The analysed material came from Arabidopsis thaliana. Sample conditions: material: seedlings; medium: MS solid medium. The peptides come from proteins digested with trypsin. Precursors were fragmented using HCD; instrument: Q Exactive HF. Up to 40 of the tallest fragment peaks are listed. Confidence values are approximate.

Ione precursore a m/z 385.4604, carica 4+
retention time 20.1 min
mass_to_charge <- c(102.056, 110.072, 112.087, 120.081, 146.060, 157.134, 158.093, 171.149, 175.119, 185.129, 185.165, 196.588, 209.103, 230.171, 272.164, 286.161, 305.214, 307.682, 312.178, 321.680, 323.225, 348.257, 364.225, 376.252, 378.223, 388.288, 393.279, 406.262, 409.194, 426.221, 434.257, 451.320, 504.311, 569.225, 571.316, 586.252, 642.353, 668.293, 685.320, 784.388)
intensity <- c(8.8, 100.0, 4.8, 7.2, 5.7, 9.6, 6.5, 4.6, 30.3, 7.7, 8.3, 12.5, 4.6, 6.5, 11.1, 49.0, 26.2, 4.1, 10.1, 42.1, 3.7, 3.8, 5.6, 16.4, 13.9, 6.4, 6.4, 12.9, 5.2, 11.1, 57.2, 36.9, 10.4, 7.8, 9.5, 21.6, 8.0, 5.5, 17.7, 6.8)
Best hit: [+304.2071]-EHALVVC[+57.0215]NHR
Assignment confidence: 0.99
Runners-up: -
Molecular formula: C59[13C]7H108N20[15N]2O18S | Precursor error: +1.1 ppm | Cleavages seen: 9 of 9 | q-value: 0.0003 | Measured neutral mass: 1537.812 Da
Identified fragments:
175.119,y1 +R
312.178,y2 +H
426.221,y3 +N
586.252,y4 +C[+57.0215]
685.320,y5 +V
784.388,y6 +V
434.257,b1 +[+304.2071]-E
571.316,b2 +H
286.161,b2^2
642.353,b3 +A
321.680,b3^2
378.223,b4^2 +L
158.093,y1-17
409.194,y3-17
569.225,y4-17
668.293,y5-17
406.262,a1
157.134,internal AL-28
185.129,internal AL
209.103,internal HA
102.056,immonium E
110.072,immonium H
112.087,immonium R-17
305.214,tag ion